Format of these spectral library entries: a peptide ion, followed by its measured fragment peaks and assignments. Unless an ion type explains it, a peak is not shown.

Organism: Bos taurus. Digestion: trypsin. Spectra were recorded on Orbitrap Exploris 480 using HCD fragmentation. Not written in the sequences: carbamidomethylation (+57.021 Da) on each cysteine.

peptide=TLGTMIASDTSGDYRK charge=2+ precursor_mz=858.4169
129.102:376 y1-H2O
187.144:605 a2
215.139:249 b2
272.106:134 int. GTM-H2O
272.160:98 b3
290.115:97 int. GTM
355.197:166 b4-H2O
373.207:153 b4
466.277:380 y3
486.238:225 b5-H2O
504.248:92 b5
751.352:121 y14^2
826.405:301 y7
941.432:165 y8
1028.464:540 y9
1099.501:999 y10
1212.585:522 y11
1343.623:217 y12
1501.696:222 y14
Probability correct: 99%

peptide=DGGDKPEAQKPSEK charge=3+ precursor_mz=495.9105
129.102:999 y1-H2O
130.086:154 y1-NH3
145.061:163 a2
147.113:196 y1
173.056:133 b2
227.102:61 int. PE
244.129:47 int. DK
258.145:74 y2-H2O
276.155:58 y2
296.124:55 int. PSE-H2O
298.139:50 int. PEA
314.134:62 int. PSE
363.188:63 y3
426.199:56 int. PEAQ
442.229:73 y4-H2O
457.568:110 y13^3
460.240:414 y4
507.267:204 y9^2
554.293:56 int. PEAQK
571.314:80 y10^2
588.337:116 y5
657.339:53 y12^2
685.849:84 y13^2
699.301:57 b7
770.330:55 b8
1013.526:155 y9
Probability correct: 99%

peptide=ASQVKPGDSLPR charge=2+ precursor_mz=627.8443
159.077:42 b2
175.119:91 y1
200.139:38 int. QV-CO
216.098:47 int. SQ
228.135:31 int. QV
228.171:58 int. VK
255.145:46 y2-NH3
269.124:131 b3-H2O
272.172:41 y2
287.135:224 b3
358.209:46 a4
386.203:74 b4
435.245:79 y8^2
472.288:208 y4
539.803:32 y10-H2O^2
540.299:43 y10-NH3^2
592.329:45 y11^2
644.342:40 y6
741.390:999 y7
869.484:263 y8
968.554:122 y9
Probability correct: 99%